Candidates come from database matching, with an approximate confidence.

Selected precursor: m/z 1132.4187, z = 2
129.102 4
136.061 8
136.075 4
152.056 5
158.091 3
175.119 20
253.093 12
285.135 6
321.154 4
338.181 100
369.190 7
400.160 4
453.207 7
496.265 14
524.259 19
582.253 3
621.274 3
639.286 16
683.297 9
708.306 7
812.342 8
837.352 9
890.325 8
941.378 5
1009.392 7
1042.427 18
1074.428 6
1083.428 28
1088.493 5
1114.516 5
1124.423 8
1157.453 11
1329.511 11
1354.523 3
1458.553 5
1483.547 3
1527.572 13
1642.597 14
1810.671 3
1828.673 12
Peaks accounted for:
136.08,Imm-Y
158.09,y(1)-NH3
175.12,y(1)
253.09,internal HD
285.14,internal FH
321.15,y(2)-NH3
338.18,y(2)
369.19,b(3)-H2O
400.16,internal FHD
453.21,y(3)
496.27,a(4)
524.26,b(4)
582.25,y(4)
621.27,b(5)-H2O
639.29,b(5)
683.30,y(5)
708.31,b(6)-H3PO4
812.34,y(6)
837.35,b(7)-H3PO4
890.33,y(15)-H3PO4++
941.38,y(7)
1009.39,b(9)-H3PO4
1042.43,y(8)
1083.43,prec-H3PO4++
1124.42,b(10)-H3PO4
1157.45,y(9)
1329.51,y(11)
1354.52,b(12)-H3PO4
1458.55,y(12)
1483.55,b(13)-H3PO4
1527.57,y(13)-H3PO4
1642.60,y(14)-H3PO4
1828.67,b(16)-H3PO4
Sequence: [Gln->pyro-Glu]-QKFHDS[Phospho]EGDDTEETEDYR
Assignment confidence: confident
Modified residues: cyclisation to pyroglutamate on the N-terminus and phosphorylation on S6 | Error: +0.1 ppm | Matched intensity: 92% | Bonds covered: 13 of 17 | Taxon: Mus musculus

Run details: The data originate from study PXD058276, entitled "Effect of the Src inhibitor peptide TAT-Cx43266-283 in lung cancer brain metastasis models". The analysed material came from Mus musculus. Experimental condition: extract: phosphopeptides (titanium dioxide enrichment). The peptides result from digestion with trypsin. Spectra were acquired on Q Exactive.